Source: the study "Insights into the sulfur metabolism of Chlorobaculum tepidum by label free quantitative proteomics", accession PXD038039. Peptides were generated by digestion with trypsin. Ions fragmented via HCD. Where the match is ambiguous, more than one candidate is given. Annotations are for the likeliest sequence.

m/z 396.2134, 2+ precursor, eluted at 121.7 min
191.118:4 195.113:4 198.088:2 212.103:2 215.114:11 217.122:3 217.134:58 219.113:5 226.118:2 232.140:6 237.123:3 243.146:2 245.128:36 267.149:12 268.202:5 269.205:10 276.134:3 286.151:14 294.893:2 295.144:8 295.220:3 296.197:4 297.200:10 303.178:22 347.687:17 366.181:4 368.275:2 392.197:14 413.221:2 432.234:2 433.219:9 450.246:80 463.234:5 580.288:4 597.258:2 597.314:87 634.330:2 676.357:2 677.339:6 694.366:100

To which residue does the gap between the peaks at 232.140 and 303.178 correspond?
The match is alanine (A): gap 71.038, residue mass 71.037.

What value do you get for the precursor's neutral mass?
The m/z less the proton mass (1.00728), all multiplied by 2, is 790.412 Da.

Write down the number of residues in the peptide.
Residues: 7.

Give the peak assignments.
232.140 [y2] | 303.178 [y3] | 450.246 [y4] | 597.314 [y5] | 694.366 [y6] | 347.687 [y6++] | 195.113 [b2] | 215.114 [y2-NH3] | 286.151 [y3-NH3] | 432.234 [y4-H2O] | 433.219 [y4-NH3] | 580.288 [y5-NH3] | 677.339 [y6-NH3] | 191.118 [internal FA-CO] | 217.134 [internal PF-CO] | 219.113 [internal FA] | 245.128 [internal PF] | 267.149 [internal FF-CO] | 276.134 [internal FAG] | 295.144 [internal FF] | 366.181 [internal FFA] | 392.197 [internal PFF] | 463.234 [internal PFFA]

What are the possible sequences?
- PPFFAGR 99%

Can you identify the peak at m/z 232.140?
The peak at m/z 232.140 belongs to y2, i.e. the last 2 residues (GR), charge 1+.

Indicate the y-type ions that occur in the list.
y2, y3, y4, y5 and y6.

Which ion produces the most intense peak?
The peak at m/z 694.366 belongs to y6, i.e. the last 6 residues (PFFAGR), charge 1+.